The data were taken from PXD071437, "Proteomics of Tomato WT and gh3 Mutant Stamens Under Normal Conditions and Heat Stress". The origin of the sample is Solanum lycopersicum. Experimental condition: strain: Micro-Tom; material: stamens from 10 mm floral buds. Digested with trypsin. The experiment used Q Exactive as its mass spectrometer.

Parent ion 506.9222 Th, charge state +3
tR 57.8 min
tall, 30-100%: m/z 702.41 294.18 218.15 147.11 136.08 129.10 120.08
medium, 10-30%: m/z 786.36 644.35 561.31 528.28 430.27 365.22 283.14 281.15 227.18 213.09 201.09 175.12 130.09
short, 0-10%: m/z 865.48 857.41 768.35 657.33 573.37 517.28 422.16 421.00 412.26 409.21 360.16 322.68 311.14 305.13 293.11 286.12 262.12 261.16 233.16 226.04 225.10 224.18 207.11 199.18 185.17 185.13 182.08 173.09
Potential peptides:
1) KLSTMTAEEYFAK (99%)
Molecular formula: C68H107N15O22S
Calculated monoisotopic mass: 1517.7436 Da
Organism: Solanum lycopersicum
Peak labels: 120.08 immonium F, 129.10 y1-H2O, 130.09 y1-NH3, 136.08 immonium Y, 147.11 y1, 173.09 internal TA, 201.09 internal AE, 218.15 y2, 224.18 b2-H2O, 283.14 internal YF-CO, 293.11 internal EY, 311.14 internal YF, 322.68 b6-H2O^2, 365.22 y3, 412.26 b4-H2O, 430.27 b4, 528.28 y4, 561.31 b5, 644.35 b6-H2O, 657.33 y5, 768.35 y6-H2O, 786.36 y6, 857.41 y7